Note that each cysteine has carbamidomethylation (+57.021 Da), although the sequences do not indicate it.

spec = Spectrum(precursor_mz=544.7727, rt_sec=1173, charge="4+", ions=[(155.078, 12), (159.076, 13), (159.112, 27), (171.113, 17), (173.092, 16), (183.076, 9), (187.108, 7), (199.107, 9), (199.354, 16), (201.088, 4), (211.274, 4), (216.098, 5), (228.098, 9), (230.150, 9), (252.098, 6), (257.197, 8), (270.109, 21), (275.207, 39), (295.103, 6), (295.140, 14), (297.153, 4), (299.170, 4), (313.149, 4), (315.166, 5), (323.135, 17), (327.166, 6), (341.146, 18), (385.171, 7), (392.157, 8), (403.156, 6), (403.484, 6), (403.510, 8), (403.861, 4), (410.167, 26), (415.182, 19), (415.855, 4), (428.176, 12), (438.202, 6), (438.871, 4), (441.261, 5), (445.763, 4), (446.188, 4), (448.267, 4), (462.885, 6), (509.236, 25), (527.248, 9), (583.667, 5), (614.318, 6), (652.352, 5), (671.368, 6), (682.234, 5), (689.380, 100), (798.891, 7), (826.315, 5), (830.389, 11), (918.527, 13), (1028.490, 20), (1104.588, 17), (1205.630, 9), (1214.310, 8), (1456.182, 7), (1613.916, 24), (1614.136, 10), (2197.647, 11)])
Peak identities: 275.207 -> y2 +KK, 689.380 -> y6, 918.527 -> y8 +TK, 1104.588 -> y10 +GE, 1205.630 -> y11 +T, 201.088 -> b2 +EA, 446.188 -> b5 +SAS, 257.197 -> y2-H2O, 187.108 -> y3-NH3^2+, 671.368 -> y6-H2O, 183.076 -> b2-H2O, 270.109 -> b3-H2O, 341.146 -> b4-H2O, 428.176 -> b5-H2O, 527.248 -> b6-H2O, 173.092 -> a2, 295.140 -> NPT-H2O internal, 297.153 -> SVQ-H2O internal, 313.149 -> NPT internal, 315.166 -> SVQ internal, 385.171 -> PTGE internal, 415.182 -> PTTD internal, 614.318 -> PTGETK internal
Shortlist:
1. EASASVQSNPTGETKPTTDKK 90%
Modified residues: none
Precursor error: -1.8 ppm
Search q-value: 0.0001
Precursor neutral mass: 2175.062 Da
Order not shown by the fragments: E1-A2, S3-S5, V6-P10, G12-E13, T14-K15, P16-D19

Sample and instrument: The biological material was derived from Schistosoma mansoni. Experimental condition: material: esophageal fragment of adult worm; time: adult, 45 days after mouse infection. The protein sample was treated with trypsin for digestion. Note that the instrument was Q Exactive HF.